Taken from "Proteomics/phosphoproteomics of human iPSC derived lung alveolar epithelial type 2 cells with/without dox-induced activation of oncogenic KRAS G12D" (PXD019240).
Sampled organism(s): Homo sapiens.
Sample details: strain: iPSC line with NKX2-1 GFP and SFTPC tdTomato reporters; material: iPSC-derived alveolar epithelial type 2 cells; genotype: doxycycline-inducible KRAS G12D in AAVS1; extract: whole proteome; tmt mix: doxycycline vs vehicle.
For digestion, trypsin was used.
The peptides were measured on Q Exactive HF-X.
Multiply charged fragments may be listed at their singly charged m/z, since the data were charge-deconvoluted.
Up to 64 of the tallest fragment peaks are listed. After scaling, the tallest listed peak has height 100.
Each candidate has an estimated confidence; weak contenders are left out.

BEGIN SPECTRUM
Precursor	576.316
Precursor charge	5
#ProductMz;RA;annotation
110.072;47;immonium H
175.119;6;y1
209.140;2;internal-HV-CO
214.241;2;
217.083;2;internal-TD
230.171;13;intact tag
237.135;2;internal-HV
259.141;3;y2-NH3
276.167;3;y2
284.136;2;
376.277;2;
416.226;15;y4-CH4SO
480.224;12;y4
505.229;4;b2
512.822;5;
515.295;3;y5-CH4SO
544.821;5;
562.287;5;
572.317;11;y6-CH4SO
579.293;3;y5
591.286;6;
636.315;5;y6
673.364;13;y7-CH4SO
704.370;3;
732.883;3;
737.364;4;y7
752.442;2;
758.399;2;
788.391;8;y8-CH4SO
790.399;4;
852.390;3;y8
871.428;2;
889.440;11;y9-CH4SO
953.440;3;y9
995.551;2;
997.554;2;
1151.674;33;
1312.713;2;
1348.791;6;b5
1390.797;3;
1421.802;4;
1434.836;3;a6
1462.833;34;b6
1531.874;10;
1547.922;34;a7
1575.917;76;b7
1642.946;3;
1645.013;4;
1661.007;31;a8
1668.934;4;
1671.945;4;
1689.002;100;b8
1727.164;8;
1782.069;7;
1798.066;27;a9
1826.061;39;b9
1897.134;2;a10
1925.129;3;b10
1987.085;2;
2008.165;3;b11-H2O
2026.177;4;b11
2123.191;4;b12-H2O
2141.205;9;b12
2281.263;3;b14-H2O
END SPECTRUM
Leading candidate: (+229.16)-C(+57.02)DK(+229.16)EK(+229.16)NLLHVTDTGVGM(+15.99)TR (prob. 0.99)
Elemental formula: C113[13C]12H212N31[15N]3O38S2; Matched intensity: 81%; Taxon: Homo sapiens; Residues whose order the peaks leave open: C1-D2, K3-K5, G16-M17